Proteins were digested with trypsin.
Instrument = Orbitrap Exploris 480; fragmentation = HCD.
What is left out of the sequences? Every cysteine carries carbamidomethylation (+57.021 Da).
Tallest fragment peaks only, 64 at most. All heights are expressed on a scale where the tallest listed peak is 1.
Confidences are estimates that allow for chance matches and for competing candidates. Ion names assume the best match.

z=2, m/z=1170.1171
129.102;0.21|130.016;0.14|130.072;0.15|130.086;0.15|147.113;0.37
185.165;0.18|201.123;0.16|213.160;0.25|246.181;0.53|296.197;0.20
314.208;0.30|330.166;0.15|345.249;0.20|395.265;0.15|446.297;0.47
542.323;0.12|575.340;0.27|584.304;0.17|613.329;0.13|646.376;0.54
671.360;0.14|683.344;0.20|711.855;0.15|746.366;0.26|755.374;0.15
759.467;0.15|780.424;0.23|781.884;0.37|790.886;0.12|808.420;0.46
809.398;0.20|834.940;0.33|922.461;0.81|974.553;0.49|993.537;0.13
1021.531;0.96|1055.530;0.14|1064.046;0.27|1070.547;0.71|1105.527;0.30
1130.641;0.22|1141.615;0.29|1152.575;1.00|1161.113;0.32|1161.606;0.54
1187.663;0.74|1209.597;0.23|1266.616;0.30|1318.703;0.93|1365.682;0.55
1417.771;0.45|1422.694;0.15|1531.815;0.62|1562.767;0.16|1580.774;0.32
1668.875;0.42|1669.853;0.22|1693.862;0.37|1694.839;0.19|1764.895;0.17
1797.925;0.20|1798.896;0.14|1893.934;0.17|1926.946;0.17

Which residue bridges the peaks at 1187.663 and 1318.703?
They sit 131.040 apart, and that matches methionine (M) (residue mass 131.040).

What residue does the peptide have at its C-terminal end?
K, that is, lysine.

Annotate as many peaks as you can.
129.102 [y1-H2O]; 130.086 [y1-NH3]; 147.113 [y1]; 185.165 [a2]; 201.123 [int. VT]; 213.160 [b2]; 246.181 [y2]; 296.197 [b3-H2O]; 314.208 [b3]; 330.166 [int. TVE]; 345.249 [y3]; 395.265 [b4-H2O]; 446.297 [y4]; 542.323 [b5]; 575.340 [y5]; 646.376 [y6]; 671.360 [b6]; 683.344 [b13^2]; 711.855 [b14^2]; 746.366 [b15-H2O^2]; 755.374 [b15^2]; 759.467 [y7]; 780.424 [a7]; 781.884 [b16-H2O^2]; 790.886 [b16^2]; 808.420 [b7]; 834.940 [y17^2]; 922.461 [b8]; 974.553 [y10]; 993.537 [a9]; 1021.531 [b9]; 1055.530 [y21-NH3^2]; 1064.046 [y21^2]; 1130.641 [y12]; 1152.575 [b10]; 1161.113 [parent-H2O^2]; 1161.606 [parent-NH3^2]; 1187.663 [y13]; 1209.597 [b11]; 1266.616 [b12]; 1318.703 [y14]; 1365.682 [b13]; 1417.771 [y15]; 1422.694 [b14]; 1531.815 [y16]; 1562.767 [b16-H2O]; 1580.774 [b16]; 1668.875 [y17]; 1693.862 [b17]; 1764.895 [b18]; 1797.925 [y18]; 1893.934 [b19]; 1926.946 [y19]

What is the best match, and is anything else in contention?
IVTVEEHNVMGGVGSAIAETVVK
Est. probability: 99%
Other contenders: none

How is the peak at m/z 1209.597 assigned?
The peak at m/z 1209.597 is the ion b11, which here means the first 11 residues (IVTVEEHNVMG), charge 1+.